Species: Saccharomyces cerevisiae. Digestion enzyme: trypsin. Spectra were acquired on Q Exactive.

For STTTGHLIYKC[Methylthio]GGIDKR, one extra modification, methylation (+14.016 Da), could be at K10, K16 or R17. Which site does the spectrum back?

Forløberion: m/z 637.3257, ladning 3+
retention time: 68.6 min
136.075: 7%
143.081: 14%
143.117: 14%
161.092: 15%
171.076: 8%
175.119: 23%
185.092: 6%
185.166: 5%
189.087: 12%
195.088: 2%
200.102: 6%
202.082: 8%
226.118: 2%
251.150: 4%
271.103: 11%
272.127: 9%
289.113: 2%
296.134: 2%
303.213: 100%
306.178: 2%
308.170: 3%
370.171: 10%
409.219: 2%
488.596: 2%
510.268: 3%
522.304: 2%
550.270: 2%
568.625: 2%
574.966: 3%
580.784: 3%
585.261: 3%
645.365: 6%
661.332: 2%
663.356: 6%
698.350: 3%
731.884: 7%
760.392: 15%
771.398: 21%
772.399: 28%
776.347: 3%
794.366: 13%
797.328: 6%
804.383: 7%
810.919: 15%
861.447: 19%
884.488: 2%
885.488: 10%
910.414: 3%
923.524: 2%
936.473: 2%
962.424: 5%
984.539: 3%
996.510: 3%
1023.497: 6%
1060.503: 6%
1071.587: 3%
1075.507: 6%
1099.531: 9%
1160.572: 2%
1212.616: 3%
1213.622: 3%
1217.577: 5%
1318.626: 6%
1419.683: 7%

Putting the modification on K10 matches y2 at 303.213, y7 at 794.366 and b15++ at 804.383; putting it on K16 does not. ion(s): y1 at 175.119, y2 at 303.213 and y7 at 794.366 | fits: K10 | does not fit: R17. The modification sits at K10, so the peptide is STTTGHLIYK[Methyl]C[Methylthio]GGIDKR.

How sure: high
Peak identities:
  175.119 y1
  303.213 y2
  645.365 y6
  794.366 y7
  936.473 y8
  1099.531 y9
  550.270 y9++
  1212.616 y10
  663.356 y11++
  731.884 y12++
  760.392 y13++
  810.919 y14++
  861.447 y15++
  189.087 b2
  585.261 b6
  698.350 b7
  804.383 b15++
  776.347 y7-H2O
  171.076 b2-H2O
  272.127 b3-H2O
  161.092 a2
  195.088 int GH
  251.150 int HL
  296.134 int TGH
  306.178 int YK[Methyl]
  308.170 int GHL
  409.219 int TGHL
  136.075 imm(Y)
  1213.622 y10 iso1